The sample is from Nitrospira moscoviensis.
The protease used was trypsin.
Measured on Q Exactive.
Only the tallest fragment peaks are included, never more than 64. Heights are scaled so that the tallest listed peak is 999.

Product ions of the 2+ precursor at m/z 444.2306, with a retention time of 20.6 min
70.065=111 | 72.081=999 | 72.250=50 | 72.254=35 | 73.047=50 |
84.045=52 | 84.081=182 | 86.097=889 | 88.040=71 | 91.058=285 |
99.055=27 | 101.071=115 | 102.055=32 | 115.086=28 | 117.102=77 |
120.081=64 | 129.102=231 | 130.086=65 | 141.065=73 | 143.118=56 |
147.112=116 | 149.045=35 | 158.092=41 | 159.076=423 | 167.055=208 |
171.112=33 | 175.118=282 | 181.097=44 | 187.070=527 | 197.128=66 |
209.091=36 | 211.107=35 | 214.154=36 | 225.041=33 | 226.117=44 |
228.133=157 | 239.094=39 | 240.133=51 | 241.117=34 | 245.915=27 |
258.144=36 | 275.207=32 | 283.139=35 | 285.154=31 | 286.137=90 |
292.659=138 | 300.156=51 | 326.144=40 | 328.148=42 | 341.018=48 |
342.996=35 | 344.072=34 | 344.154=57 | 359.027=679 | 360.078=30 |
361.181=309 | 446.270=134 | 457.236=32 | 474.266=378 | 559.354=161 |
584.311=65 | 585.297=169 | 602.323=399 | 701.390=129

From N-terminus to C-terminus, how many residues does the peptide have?
Length: 8 residues.

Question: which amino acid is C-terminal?
Arginine (R).

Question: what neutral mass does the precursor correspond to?
Multiplying (m/z − 1.00728) by 2 gives a neutral mass of 886.447 Da.

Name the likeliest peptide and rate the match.
  DAVQIGER, probability 0.99

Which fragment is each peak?
72.081 is immonium V, 84.045 is immonium E-H2O, 86.097 is immonium L/I, 88.040 is a1, 101.071 is immonium Q, 102.055 is immonium E, 143.118 is AV-CO internal, 158.092 is y1-NH3, 159.076 is a2, 171.112 is AV internal, 175.118 is y1, 187.070 is b2, 228.133 is VQ internal, 258.144 is a3, 286.137 is b3, 292.659 is y5-H2O++, 300.156 is IGE internal, 344.154 is y3-NH3, 361.181 is y3, 457.236 is y4-NH3, 474.266 is y4, 585.297 is y5-NH3, 602.323 is y5, 701.390 is y6